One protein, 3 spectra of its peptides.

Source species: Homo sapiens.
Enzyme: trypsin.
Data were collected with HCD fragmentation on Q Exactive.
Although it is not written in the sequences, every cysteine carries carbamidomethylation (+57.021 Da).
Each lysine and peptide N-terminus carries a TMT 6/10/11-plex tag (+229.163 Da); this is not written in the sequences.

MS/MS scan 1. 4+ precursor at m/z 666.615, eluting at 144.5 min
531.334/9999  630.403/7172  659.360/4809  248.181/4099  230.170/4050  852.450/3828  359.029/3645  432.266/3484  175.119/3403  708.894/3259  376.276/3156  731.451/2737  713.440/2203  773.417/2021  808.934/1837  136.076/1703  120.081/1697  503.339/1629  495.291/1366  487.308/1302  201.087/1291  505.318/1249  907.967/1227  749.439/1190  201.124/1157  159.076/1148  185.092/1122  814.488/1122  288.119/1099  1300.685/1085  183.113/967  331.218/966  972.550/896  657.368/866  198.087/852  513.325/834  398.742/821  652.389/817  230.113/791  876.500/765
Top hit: TTVVTTQSAEVGAAETTLTELRR 99%
Peak identities: y1 at 175.12 | y8(2+) at 495.29 | y12(2+) at 659.36 | y13(2+) at 708.89 | y14(2+) at 773.42 | y15(2+) at 808.93 | y16(2+) at 852.45 | b1 at 331.22 | b2 at 432.27 | b3 at 531.33 | b4 at 630.40 | b5 at 731.45 | y5-NH3 at 657.37 | y8-NH3 at 972.55 | y12-NH3 at 1300.69 | y17-NH3(2+) at 907.97 | b3-H2O at 513.33 | b5-H2O at 713.44 | b6-H2O at 814.49 | a3 at 503.34 | internal SA at 159.08 | internal TV-H2O at 183.11 | internal AE at 201.09 | internal TV at 201.12 | internal TQ at 230.11 | internal SAE at 288.12 | whole tag at 230.17

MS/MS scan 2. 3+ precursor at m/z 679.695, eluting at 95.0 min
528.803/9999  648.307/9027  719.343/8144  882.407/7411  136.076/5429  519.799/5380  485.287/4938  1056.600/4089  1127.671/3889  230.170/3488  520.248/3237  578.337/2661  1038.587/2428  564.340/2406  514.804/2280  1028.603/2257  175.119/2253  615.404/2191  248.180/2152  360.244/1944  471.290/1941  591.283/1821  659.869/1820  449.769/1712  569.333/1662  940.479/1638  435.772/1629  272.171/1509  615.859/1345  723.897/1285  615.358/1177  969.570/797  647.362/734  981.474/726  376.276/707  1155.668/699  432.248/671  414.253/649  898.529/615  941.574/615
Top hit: ARPVSSAASVYAGAGGSGSR 99%
Peak identities: y1 at 175.12 | y6 at 520.25 | y7 at 591.28 | y8 at 648.31 | y9 at 719.34 | y10 at 882.41 | y11 at 981.47 | b6(2+) at 414.25 | b7 at 898.53 | b7(2+) at 449.77 | b8 at 969.57 | b8(2+) at 485.29 | b9 at 1056.60 | b9(2+) at 528.80 | b10 at 1155.67 | b10(2+) at 578.34 | b11(2+) at 659.87 | b13(2+) at 723.90 | b9-H2O at 1038.59 | b9-H2O(2+) at 519.80 | b10-H2O(2+) at 569.33 | a8 at 941.57 | a9 at 1028.60 | a10 at 1127.67 | imm Y at 136.08 | whole tag at 230.17

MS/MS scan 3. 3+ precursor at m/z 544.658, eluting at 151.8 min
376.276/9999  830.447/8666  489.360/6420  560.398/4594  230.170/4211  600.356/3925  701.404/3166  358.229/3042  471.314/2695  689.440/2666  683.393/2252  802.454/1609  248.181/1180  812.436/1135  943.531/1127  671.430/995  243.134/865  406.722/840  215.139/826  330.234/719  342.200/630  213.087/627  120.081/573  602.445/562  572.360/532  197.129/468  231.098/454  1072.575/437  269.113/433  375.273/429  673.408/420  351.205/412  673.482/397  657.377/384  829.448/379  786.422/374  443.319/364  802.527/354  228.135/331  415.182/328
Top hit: QLETEIEALK 99%
Peak identities: y1 at 376.28 | y2 at 489.36 | y3 at 560.40 | y4 at 689.44 | y5 at 802.53 | b1 at 358.23 | b2 at 471.31 | b3 at 600.36 | b4 at 701.40 | b5 at 830.45 | b6 at 943.53 | b7 at 1072.58 | y4-H2O at 671.43 | b4-H2O at 683.39 | b5-H2O at 812.44 | a1 at 330.23 | a2 at 443.32 | a3 at 572.36 | a4 at 673.41 | a5 at 802.45 | internal ET-H2O at 213.09 | internal LE-CO at 215.14 | internal ET at 231.10 | internal LE at 243.13 | whole tag at 230.17

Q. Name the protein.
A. Keratin, type I cytoskeletal 18 (KRT18, P05783).

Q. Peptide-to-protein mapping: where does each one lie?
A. ARPVSSAASVYAGAGGSGSR (26-45), QLETEIEALK (198-207), TTVVTTQSAEVGAAETTLTELRR (279-301).

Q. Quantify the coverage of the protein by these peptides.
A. Sequence coverage: 53/430 residues, 12%.